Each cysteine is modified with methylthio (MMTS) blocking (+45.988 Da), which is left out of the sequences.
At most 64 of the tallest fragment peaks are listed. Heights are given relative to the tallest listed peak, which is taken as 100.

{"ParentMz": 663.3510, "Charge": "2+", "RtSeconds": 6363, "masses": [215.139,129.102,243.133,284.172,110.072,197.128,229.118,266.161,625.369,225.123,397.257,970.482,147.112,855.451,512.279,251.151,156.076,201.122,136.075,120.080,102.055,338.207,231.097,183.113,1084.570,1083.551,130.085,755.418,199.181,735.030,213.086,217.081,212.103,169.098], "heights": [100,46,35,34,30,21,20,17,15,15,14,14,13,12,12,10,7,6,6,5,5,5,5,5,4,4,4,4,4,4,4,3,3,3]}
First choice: ELLDTELDLHK - confident
Theoretical neutral mass: 1324.6874 Da; Precursor error: +0.0 ppm; Bonds covered: 8 of 10; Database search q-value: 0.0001; Source protein: RNA-binding protein 27 (RBM27, Q9P2N5); Order not shown by the fragments: E1-L2, T5-E6
Peak labels: 102.055 is a1; 110.072 is Imm-H; 129.102 is y1-H2O; 130.085 is y1-NH3; 147.112 is y1; 201.122 is internal-LD-CO; 213.086 is internal-TE-H2O; 215.139 is a2; 217.081 is internal-DT; 225.123 is b2-H2O; 229.118 is internal-LD; 231.097 is internal-TE; 243.133 is b2; 251.151 is internal-LH; 266.161 is y2-H2O; 284.172 is y2; 338.207 is b3-H2O; 397.257 is y3; 512.279 is y4; 625.369 is y5; 855.451 is y7; 970.482 is y8; 1083.551 is y9

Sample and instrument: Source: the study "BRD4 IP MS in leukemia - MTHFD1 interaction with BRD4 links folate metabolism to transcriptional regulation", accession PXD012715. The sample originates from Homo sapiens. Conditions of this sample: material: nuclear extract of leukemia cells; treatment: anti-BRD4 pull-down; extract: BRD4 immunopurification, on-bead digest. Enzymatic digestion was performed using trypsin. Mass spectrometer Q Exactive, fragmentation HCD.